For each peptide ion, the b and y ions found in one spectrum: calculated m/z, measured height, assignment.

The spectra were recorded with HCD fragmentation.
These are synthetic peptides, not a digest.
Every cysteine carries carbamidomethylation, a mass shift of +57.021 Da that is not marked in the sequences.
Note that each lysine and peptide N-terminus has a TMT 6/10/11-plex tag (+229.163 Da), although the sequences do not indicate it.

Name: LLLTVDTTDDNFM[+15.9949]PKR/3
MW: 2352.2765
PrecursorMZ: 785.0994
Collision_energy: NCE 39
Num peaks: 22
175.119 23 y1
315.218 18 y3++
343.254 100 b1
456.338 85 b2
462.270 3 y5++
519.292 15 y6++
569.422 54 b3
576.805 11 y7++
629.430 17 y3
670.470 42 b4
735.366 5 y10++
769.539 17 b5
884.565 35 b6
892.938 2 y13++
949.480 1 y14++
985.613 6 b7
1037.576 2 y6
1086.661 2 b8
1090.090 2 b15++
1201.688 5 b9
1316.715 8 b10
1430.758 2 b11

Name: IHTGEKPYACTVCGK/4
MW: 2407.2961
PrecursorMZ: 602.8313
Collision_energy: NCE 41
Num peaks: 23
217.152 2 y2++
240.660 8 b2++
291.184 7 b3++
297.168 9 y3++
319.695 6 b4++
343.254 23 b1
375.566 39 b6+++
376.276 84 y1
384.216 15 b5++
407.917 13 b7+++
433.297 60 y2
462.271 17 b8+++
480.313 21 b2
485.950 10 b9+++
562.845 70 b6++
581.361 6 b3
593.328 100 y3
638.382 3 b4
692.396 18 y4
728.422 18 b9++
767.425 14 b5
793.444 7 y5
808.437 8 b10++

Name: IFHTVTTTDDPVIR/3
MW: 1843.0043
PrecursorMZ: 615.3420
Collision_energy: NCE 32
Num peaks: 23
175.119 9 y1
288.203 1 y2
314.194 42 b3++
343.254 6 b1
364.718 71 b4++
414.252 12 b5++
464.776 9 b6++
484.324 100 y4
490.323 28 b2
515.300 2 b7++
599.351 18 y5
623.337 3 b9++
627.382 23 b3
680.851 10 b10++
714.378 13 y6
728.429 10 b4
815.426 24 y7
827.498 5 b5
916.473 30 y8
928.545 2 b6
1017.521 64 y9
1116.589 13 y10
1217.637 4 y11